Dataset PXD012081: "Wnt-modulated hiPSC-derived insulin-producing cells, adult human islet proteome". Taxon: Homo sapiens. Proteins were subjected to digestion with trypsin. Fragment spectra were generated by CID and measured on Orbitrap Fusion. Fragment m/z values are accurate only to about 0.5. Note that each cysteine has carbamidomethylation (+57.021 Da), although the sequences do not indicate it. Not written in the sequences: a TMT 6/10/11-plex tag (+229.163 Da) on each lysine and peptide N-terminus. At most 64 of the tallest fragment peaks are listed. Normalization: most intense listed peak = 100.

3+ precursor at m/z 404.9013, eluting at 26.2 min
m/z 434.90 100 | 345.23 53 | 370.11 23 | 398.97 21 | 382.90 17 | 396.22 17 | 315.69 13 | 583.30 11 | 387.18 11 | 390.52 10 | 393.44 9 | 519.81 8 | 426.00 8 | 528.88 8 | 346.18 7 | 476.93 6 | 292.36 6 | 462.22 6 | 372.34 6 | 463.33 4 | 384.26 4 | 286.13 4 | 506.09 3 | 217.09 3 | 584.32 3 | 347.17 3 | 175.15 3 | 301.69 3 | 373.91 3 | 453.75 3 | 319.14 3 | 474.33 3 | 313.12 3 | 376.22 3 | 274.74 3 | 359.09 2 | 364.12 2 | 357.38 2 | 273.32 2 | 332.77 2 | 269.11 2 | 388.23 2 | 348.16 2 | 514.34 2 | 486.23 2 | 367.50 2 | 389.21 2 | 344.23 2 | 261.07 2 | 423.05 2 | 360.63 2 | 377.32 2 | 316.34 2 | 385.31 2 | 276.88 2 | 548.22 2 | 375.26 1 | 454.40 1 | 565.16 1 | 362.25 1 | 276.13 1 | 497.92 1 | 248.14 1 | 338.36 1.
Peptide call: DERPPTLR
Est. probability: 99%
Next best: -
Modified residues: only the fixed ones | Molecular formula: C49[13C]4H90N15[15N]O16 | Theoretical neutral mass: 1211.6825 Da | Error: -0.4 ppm | Precursor neutral mass: 1211.682 Da | Order taken from the database: P5-L7
Peaks accounted for: 175.15 (y1), 315.69 (b3^2), 345.23 (b1), 370.11 (y6^2), 398.97 (precursor-18^3), 434.90 (y7^2), 474.33 (b2), 486.23 (y4), 519.81 (b7^2), 583.30 (y5), 584.32 (y5 13C)